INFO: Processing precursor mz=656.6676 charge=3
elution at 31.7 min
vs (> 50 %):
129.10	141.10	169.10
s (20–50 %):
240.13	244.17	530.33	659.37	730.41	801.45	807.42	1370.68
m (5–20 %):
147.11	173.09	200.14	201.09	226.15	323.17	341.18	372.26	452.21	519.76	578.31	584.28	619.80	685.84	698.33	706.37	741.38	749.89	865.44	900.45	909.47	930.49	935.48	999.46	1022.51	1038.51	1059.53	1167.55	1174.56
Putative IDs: {"[+26.0157]-AAATEKPVDEEAAESAKPK": 0.90}
Precursor mass error: -1.9 ppm
Matched intensity: 88%
Cleavages seen: 15 of 18
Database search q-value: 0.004
Neutral mass: 1966.981 Da
Fragment ions: 141.10 is a2+ | 129.10 is y1-H2O+ | 169.10 is b2+ | 244.17 is y2+ | 240.13 is b3+ | 730.41 is y7+ | 1370.68 is y13+ | 530.33 is y5+ | 659.37 is y6+ | 801.45 is y8+ | 900.45 is y17++ | 584.28 is b11++ | 147.11 is y1+ | 200.14 is int AK | 226.15 is y2-H2O+ | 685.84 is y13++ | 372.26 is y3+ | 1174.56 is y11+ | 749.89 is y14++ | 341.18 is b4+ | 323.17 is b4-H2O+ | 930.49 is y9+ | 452.21 is b5-H2O+ | 201.09 is int EA | 1038.51 is b10+ | 519.76 is b10++ | 909.47 is b9+ | 1059.53 is y10+ | 173.09 is int AT | 1167.55 is b11+ | 741.38 is y14-NH3++ | 619.80 is b12++

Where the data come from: Biological source: Marchantia polymorpha. Digestion enzyme: trypsin. Instrument = Orbitrap Exploris 480; fragmentation = HCD.